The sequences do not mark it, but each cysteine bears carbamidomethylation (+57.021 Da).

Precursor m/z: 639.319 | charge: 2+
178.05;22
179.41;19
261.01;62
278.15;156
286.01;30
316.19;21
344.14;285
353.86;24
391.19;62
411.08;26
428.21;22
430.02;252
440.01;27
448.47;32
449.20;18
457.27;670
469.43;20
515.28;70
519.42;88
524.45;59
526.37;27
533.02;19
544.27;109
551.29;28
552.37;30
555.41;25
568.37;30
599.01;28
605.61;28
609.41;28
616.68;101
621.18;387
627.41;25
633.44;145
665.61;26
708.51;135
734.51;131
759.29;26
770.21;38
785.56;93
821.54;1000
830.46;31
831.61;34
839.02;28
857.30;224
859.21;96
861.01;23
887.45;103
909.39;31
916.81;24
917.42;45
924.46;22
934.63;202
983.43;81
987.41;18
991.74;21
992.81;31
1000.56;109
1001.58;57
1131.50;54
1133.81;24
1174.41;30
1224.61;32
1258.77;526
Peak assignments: y_2 at 278.15, y_3 at 391.19, y_4 at 448.47, y_5 at 519.42, y_6 at 633.44, y_7 at 734.51, y_8 at 821.54, y_9 at 934.63, y_10++ at 524.45, b_3 at 344.14, b_4 at 457.27, b_5 at 544.27, b_7 at 759.29, b_8 at 830.46, b_9 at 887.45, b_10 at 1000.56, b_11 at 1131.50, b_5-H2O at 526.37, b_6-H2O at 627.41, b_10-NH3 at 983.43, a_3 at 316.19, b_10 M+1 at 1001.58
Proposed sequence: DDLISTNAGIMK [0.99]
Calculated mass: 1276.6333 Da; Matched intensity: 55%; Protein match: Malate dehydrogenase (mdh, A0A975B9P4); Protein positions: 89-100; Organism: Desulfonema limicola; Measured neutral mass: 1276.623 Da

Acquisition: The sample was prepared from Desulfonema limicola str. Jadebusen. Cell pellets lysed in urea/thiourea buffer, reduced, alkylated, trypsin in-solution digest; 1 µg peptides on nanoRSLC trap plus 25 cm C18 column, 240-min gradient, captive spray ESI positive, amaZon speed ETD ion trap, top-20 MS/MS. Conditions of this sample: strain: Jadebusen; material: cells; extract: whole-cell urea/thiourea lysate, tryptic in-solution digest (shotgun). Cleavage enzyme: trypsin. Instrument | Bruker Daltonics amaZon series. Low-resolution MS/MS; allow 0.5 m/z on fragment masses.